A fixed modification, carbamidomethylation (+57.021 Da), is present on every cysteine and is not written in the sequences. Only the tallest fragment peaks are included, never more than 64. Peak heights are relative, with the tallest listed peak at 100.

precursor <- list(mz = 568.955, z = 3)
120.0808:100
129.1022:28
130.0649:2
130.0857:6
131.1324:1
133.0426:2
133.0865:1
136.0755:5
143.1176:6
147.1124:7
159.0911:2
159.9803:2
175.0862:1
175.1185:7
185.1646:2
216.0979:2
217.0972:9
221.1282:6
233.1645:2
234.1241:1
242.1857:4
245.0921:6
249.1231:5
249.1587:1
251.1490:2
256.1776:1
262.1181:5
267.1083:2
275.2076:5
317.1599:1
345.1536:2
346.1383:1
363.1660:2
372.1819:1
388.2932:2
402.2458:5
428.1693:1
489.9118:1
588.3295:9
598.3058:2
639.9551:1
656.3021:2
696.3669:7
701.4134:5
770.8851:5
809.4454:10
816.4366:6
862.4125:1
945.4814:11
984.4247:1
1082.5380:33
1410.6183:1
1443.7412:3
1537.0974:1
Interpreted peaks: y1 (175.1185) | y3 (402.2458) | y4 (588.3295) | y5 (701.4134) | y6 (816.4366) | y7 (945.4814) | y8 (1082.5380) | y9^2 (598.3058) | y11 (1443.7412) | b2 (262.1181) | b3 (363.1660) | y12-NH3^2 (770.8851) | b2-NH3 (245.0921) | b3-H2O (345.1536) | b3-NH3 (346.1383) | b6-NH3^2 (372.1819) | a2 (234.1241) | int. NT (216.0979) | int. TF-CO (221.1282) | int. TF (249.1231) | int. IH (251.1490) | int. HE (267.1083) | F immonium (120.0808) | W immonium (159.0911)
Leading candidate: FNTFIHEDIWNIR - 99%
Mods: none
Formula: C80H113N21O21
Bond coverage: 10 of 12
Organism: Homo sapiens
Observed mass: 1703.843 Da

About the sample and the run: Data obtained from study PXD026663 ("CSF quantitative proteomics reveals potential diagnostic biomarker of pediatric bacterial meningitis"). The origin of the sample is Homo sapiens. Experimental condition: material: cerebrospinal fluid. Digestion enzyme: trypsin. The peptides were measured on Q Exactive. Fragments with a clear isotope pattern were recalculated as singly charged ions.